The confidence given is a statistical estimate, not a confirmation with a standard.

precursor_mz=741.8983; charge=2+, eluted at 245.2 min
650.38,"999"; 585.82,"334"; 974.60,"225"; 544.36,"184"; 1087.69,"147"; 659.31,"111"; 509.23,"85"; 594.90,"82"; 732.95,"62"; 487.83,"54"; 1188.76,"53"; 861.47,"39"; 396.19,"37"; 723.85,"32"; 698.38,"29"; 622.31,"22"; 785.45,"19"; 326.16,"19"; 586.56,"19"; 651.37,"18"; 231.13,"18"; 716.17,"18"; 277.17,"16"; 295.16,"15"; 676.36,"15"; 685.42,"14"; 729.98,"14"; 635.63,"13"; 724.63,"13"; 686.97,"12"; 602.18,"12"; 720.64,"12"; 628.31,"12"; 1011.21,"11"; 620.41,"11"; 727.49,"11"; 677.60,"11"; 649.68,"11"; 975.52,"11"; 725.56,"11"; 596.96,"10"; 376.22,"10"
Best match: (+229.16)-EEPIYIITEF [0.99]
Modified residues: a TMT 6/10/11-plex tag on the N-terminus
Monoisotopic mass: 1481.7857 Da
Explained intensity: 25%
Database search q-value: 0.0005
Organism: Rattus norvegicus
Termini: one end was not made by the enzyme
Order taken from the database: E1-I4, E9-F10
Identified fragments: 295.16 y2, 396.19 y3, 509.23 y4, 622.31 y5, 698.38 b4, 861.47 b5, 974.60 b6, 1087.69 b7, 1188.76 b8, 732.95 parent-H2O^2, 975.52 b6 13C

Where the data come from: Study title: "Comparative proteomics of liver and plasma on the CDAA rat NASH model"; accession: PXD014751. The sample was prepared from Rattus norvegicus. Sample details: strain: Han Wistar (RjHan:WI); time: 12 weeks on diet; diet: CDAA and CSAA animals mixed in one TMT plex. The protease used was trypsin. Peptides were fragmented with CID and the spectra were recorded on Orbitrap Fusion Lumos. Fragment tolerance: 0.5 m/z.